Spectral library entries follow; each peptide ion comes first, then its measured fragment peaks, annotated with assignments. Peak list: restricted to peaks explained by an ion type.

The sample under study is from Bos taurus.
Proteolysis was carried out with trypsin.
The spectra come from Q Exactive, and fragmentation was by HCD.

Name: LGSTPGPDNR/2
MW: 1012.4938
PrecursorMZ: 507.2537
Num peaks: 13
171.113 20 b2
175.120 9 y1
240.134 22 b3-H2O
258.146 21 b3
289.161 19 y2
328.161 43 y6++
341.185 14 b4-H2O
378.681 10 y7++
404.190 9 y3
501.243 10 y4
558.264 18 y5
655.314 100 y6
900.408 11 y9
How sure: 99%